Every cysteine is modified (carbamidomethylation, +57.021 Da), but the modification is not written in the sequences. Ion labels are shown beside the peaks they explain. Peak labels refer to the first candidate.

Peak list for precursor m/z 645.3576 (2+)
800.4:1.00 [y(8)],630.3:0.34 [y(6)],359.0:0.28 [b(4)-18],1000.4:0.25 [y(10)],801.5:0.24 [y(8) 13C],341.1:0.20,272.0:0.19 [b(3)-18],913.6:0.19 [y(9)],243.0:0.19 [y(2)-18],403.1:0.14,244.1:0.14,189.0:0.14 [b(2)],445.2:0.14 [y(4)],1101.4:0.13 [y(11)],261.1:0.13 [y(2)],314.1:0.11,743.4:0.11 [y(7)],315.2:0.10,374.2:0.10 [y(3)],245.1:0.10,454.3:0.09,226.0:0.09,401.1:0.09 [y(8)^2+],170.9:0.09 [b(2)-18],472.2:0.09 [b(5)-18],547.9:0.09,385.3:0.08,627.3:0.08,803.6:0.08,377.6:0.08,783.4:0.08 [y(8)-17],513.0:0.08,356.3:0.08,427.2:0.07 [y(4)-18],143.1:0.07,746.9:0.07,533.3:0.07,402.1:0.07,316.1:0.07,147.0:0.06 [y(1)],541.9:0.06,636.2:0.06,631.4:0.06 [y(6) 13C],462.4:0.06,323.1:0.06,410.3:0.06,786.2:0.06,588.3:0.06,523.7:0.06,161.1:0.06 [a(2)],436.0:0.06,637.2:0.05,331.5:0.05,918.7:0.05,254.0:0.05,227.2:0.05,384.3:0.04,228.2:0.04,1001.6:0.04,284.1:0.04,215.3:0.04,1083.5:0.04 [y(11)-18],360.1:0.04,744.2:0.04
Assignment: STTSIGLGQALNK - 0.99
Modified residues: none
Calculated monoisotopic mass: 1288.6987 Da
Intensity explained: 58%
Bonds covered: 10 of 12
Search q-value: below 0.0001
Source protein: Formate--tetrahydrofolate ligase (fhs, D6GU15)
Location: 75-87
Order not shown by the fragments: S1-T2, G8-Q9

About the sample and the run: Sample species: Filifactor alocis. Conditions of this sample: material: cells; medium: fastidious anaerobe agar; time: 3 days; extract: tryptic digest (PreOmics iST). The digest was prepared with trypsin. Instrument: Orbitrap Fusion; fragmentation: HCD. Expect fragment mass errors of up to 0.5 m/z.